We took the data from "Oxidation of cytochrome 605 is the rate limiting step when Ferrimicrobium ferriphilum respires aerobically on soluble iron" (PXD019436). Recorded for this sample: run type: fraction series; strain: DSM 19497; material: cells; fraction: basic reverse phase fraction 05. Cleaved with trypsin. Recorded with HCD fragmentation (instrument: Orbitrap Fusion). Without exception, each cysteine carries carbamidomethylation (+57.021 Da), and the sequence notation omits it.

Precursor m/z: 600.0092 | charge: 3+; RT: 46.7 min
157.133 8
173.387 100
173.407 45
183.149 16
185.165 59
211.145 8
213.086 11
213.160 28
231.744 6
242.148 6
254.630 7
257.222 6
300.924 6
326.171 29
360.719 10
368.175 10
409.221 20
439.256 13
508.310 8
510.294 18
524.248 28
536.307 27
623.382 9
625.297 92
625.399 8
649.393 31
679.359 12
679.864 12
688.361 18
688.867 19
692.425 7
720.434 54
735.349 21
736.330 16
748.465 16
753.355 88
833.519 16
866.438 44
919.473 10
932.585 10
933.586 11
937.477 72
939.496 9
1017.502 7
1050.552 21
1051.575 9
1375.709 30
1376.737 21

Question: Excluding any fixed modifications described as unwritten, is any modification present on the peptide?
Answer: No.

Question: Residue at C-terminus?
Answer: R, arginine.

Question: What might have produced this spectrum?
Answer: VLPLPDLIAIQTDSFR 0.99

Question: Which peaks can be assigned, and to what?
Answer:
y5: 625.30
y6: 753.36
y8: 937.48
a2: 185.17
y7: 866.44
int(PLPDLI): 649.39
int(LPD): 326.17
b2: 213.16
y4: 524.25
int(PLPDL): 536.31
y6-H2O: 735.35
y9: 1050.55
y3: 409.22
y12++ 13C: 688.87
y12++: 688.36
int(PDLIA): 510.29
int(LP-CO): 183.15
b7: 748.47
y6-NH3: 736.33
int(LPDL): 439.26
y12-H2O++ 13C: 679.86
y12-H2O++: 679.36
b9 13C: 933.59
int(PD): 213.09
y8-H2O: 919.47
y6-H2O++: 368.18
b9: 932.59
int(PDLIAI): 623.38
int(LP): 211.15
int(IQ): 242.15

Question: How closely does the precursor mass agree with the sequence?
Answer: Theoretical m/z = 600.0085, thus error = +1.2 ppm.

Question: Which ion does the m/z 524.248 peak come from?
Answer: Ion: y4. m/z: 524.248. Corresponds to the last 4 residues (DSFR), charge 1+.

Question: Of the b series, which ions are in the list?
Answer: b2, b7 and b9.